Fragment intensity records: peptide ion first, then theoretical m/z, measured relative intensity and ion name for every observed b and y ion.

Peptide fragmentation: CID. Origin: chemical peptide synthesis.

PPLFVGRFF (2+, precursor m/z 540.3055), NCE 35
982.551,0.53 <y(8)+>
885.498,0.39 <y(7)+>
772.414,0.97 <y(6)+>
767.456,0.01 <b(7)+>
625.346,0.61 <y(5)+>
554.334,0.07 <b(5)+>
526.277,0.40 <y(4)+>
491.779,1.00 <y(8)++>
469.256,0.04 <y(3)+>
457.766,0.09 <b(8)++>
455.265,0.15 <b(4)+>
386.711,0.02 <y(6)++>
384.232,0.18 <b(7)++>
313.155,0.05 <y(2)+>
308.197,0.10 <b(3)+>
195.113,0.03 <b(2)+>
166.086,0.01 <y(1)+>

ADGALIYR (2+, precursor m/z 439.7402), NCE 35
807.436,0.02 <y(7)+>
704.361,0.03 <b(7)+>
692.409,0.37 <y(6)+>
635.388,0.04 <y(5)+>
564.350,1.00 <y(4)+>
541.298,0.20 <b(6)+>
451.266,0.92 <y(3)+>
428.214,0.34 <b(5)+>
404.222,0.02 <y(7)++>
346.708,0.05 <y(6)++>
338.182,0.41 <y(2)+>
315.130,0.25 <b(4)+>
244.093,0.07 <b(3)+>
187.071,0.14 <b(2)+>
175.119,0.05 <y(1)+>

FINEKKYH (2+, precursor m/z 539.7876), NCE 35
923.499,0.44 <b(7)+>
818.416,0.95 <y(6)+>
760.435,0.21 <b(6)+>
704.373,0.24 <y(5)+>
632.340,0.09 <b(5)+>
575.330,0.41 <y(4)+>
504.245,0.20 <b(4)+>
466.253,0.36 <y(7)++>
462.253,0.07 <b(7)++>
447.235,0.26 <y(3)+>
409.711,1.00 <y(6)++>
375.203,0.11 <b(3)+>
352.690,0.01 <y(5)++>
319.140,0.19 <y(2)+>
261.160,0.17 <b(2)+>
156.077,0.12 <y(1)+>